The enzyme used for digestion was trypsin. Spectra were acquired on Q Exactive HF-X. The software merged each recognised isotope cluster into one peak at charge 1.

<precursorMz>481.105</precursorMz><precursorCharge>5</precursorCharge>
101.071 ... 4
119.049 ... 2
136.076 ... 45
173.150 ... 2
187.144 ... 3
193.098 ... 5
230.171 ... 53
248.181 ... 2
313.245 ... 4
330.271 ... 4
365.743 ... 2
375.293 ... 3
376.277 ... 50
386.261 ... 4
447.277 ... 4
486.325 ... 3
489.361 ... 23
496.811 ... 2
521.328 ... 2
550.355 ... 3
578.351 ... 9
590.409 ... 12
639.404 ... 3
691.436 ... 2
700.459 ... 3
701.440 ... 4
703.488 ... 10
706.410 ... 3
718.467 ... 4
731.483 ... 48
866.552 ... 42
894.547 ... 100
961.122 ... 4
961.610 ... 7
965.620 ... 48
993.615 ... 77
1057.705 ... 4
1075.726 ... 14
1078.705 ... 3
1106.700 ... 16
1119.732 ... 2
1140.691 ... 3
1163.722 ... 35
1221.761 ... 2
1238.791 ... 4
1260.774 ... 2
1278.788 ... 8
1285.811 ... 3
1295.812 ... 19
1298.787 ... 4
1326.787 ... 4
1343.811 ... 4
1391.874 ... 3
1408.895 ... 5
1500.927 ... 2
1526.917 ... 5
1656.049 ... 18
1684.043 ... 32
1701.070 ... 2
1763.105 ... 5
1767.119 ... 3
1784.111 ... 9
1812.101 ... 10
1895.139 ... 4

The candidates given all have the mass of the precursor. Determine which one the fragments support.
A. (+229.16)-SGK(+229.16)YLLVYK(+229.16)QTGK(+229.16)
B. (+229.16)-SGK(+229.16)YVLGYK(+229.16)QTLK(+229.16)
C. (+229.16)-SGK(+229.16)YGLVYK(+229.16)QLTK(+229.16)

It's B: (+229.16)-SGK(+229.16)YVLGYK(+229.16)QTLK(+229.16).

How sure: 0.99
Marked peaks:
376.277	y1
489.361	y2
590.409	y3
718.467	y4
1075.726	y5
1238.791	y6
1295.812	y7
1408.895	y8
731.483	b3
894.547	b4
993.615	b5
1106.700	b6
1163.722	b7
1326.787	b8
1684.043	b9
1812.101	b10
700.459	y4-H2O
701.440	y4-NH3
1221.761	y6-NH3
1278.788	y7-NH3
639.404	y7-H2O²⁺
1391.874	y8-NH3
1895.139	b11-H2O
703.488	a3
866.552	a4
965.620	a5
1078.705	a6
1298.787	a8
1656.049	a9
1784.111	a10
486.325	internal-K(+229.16)Q
521.328	internal-K(+229.16)Y
578.351	internal-GK(+229.16)Y
691.436	internal-LGYK(+229.16)
706.410	internal-GYK(+229.16)Q
101.071	imm Q
136.076	imm Y
230.171	whole tag